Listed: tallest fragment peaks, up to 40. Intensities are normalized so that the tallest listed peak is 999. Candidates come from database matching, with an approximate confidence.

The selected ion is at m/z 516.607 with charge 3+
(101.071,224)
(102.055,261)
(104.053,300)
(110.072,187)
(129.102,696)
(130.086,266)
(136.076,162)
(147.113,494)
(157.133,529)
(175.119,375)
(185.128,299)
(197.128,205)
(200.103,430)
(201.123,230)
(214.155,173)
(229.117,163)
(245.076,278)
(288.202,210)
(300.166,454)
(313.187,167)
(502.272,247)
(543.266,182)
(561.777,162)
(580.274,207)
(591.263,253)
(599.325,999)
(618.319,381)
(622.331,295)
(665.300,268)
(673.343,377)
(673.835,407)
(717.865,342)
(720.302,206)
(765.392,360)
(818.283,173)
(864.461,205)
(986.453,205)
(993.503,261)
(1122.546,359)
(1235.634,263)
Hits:
#1 IAQLEEVK(+57.02)QSSMK: 0.90
Formula: C65H114N18O23S; Cleavages seen: 9 of 12; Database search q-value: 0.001; Source protein: ATP synthase peripheral stalk subunit b, mitochondrial (Atp5pb, Q9CQQ7); Protein's organism: Mus musculus
Peaks accounted for: [(101.071, "imm(Q)"), (102.055, "imm(E)"), (104.053, "imm(M)"), (129.102, "y1-H2O"), (130.086, "y1-NH3"), (147.113, "y1"), (157.133, "a2"), (185.128, "b2"), (200.103, "int. AQ"), (201.123, "int. EV-CO"), (229.117, "int. EV"), (313.187, "b3"), (561.777, "y9++"), (580.274, "y5"), (618.319, "y10++"), (673.343, "y11-H2O++"), (673.835, "y11-NH3++"), (717.865, "y12++"), (765.392, "y6"), (864.461, "y7"), (993.503, "y8"), (1122.546, "y9"), (1235.634, "y10")]

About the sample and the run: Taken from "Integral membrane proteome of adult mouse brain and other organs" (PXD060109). Sample: Mus musculus. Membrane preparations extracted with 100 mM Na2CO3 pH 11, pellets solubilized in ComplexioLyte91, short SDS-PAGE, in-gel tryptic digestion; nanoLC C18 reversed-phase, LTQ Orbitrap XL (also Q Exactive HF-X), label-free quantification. Sample conditions: genotype: wild type; material: heart; extract: integral membrane fraction (carbonate-extracted); time: adult. The digesting enzyme was trypsin.